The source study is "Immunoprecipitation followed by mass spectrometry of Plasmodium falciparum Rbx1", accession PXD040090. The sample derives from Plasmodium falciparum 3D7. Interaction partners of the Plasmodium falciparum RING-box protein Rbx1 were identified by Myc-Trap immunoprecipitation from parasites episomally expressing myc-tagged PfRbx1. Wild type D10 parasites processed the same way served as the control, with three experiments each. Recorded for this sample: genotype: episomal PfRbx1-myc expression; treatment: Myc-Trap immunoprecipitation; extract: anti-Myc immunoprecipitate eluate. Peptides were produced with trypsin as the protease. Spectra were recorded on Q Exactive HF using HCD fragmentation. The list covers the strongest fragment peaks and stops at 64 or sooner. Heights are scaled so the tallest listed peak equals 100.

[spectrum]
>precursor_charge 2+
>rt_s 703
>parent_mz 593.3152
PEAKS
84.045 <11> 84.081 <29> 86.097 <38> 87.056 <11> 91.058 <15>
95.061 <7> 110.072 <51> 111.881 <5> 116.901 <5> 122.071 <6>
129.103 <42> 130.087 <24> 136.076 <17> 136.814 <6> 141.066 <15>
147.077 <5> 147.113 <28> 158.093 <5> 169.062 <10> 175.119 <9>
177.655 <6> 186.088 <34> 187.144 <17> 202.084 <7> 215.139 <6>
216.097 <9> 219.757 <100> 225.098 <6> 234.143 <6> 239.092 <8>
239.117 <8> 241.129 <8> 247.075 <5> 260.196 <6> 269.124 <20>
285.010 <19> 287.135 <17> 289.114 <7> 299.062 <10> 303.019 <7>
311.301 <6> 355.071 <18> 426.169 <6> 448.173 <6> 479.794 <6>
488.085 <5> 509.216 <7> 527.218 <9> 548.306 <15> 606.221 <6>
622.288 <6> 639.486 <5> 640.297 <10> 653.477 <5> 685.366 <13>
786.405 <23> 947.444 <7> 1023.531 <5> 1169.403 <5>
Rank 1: ANTITHSSNIK
Certainty: almost certain
Theoretical neutral mass: 1184.6149 Da | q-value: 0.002 | Source protein: CCR4-NOT transcription complex subunit 1, putative (PF3D7_1103800, Q8IIW4) | Observed mass: 1184.616 Da | Residues whose order the peaks leave open: A1-N2, S7-N9
Explained peaks: [(84.081, "imm K-NH3"), (86.097, "imm L/I"), (87.056, "imm N"), (110.072, "imm H"), (129.103, "y1-H2O+"), (130.087, "y1-NH3+"), (147.113, "y1+"), (158.093, "a2+"), (169.062, "b2-NH3+"), (186.088, "b2+"), (260.196, "y2+"), (269.124, "b3-H2O+"), (287.135, "b3+"), (289.114, "int(SSN)"), (426.169, "int(HSSN)"), (548.306, "y5+"), (685.366, "y6+"), (786.405, "y7+")]